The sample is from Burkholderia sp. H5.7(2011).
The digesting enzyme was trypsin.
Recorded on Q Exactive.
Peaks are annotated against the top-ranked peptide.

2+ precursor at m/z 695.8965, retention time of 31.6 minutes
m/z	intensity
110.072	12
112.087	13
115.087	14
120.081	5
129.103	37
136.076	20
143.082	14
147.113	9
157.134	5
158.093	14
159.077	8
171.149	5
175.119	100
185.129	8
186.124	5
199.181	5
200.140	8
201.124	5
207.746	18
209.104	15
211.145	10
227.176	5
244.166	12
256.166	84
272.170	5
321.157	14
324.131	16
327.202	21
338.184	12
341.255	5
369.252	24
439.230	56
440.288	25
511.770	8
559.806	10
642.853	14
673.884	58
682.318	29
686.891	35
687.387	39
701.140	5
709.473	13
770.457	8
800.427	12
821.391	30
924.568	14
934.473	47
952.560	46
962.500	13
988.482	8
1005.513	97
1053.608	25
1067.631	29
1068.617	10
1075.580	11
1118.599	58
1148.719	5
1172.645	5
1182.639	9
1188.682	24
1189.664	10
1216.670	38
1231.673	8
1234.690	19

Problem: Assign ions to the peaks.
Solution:
175.119 y1
1005.513 y8-17
256.166 b3
1118.599 y9-17
439.230 y3
934.473 y7-17
952.560 b9
687.387 precursor-17^2
1216.670 b11
686.891 precursor-18^2
821.391 y6-17
682.318 y5
1053.608 b10
440.288 b5
1188.682 a11
369.252 b4
136.076 immonium Y
158.093 y1-17
924.568 a9
321.157 y2-17
143.082 b2
115.087 a2
709.473 b7
112.087 immonium R-17
338.184 y2
559.806 y9-17^2
511.770 y8^2
1231.673 y10-17
185.129 internal AI
199.181 internal IL-28
157.134 internal AI-28
341.255 a4
227.176 internal IL

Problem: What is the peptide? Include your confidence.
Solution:
  AAILALRNETYR | 0.99

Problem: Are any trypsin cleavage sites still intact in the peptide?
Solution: 1, on the C-terminal side of R7.

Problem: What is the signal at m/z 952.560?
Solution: The ion b9 accounts for m/z 952.560: the first 9 residues (AAILALRNE), charge 1+.

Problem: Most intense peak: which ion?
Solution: That peak, m/z 175.119, is y1: the last residue (R), charge 1+.

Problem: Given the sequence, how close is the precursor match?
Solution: Error +4.0 ppm vs. calculated m/z 695.8937.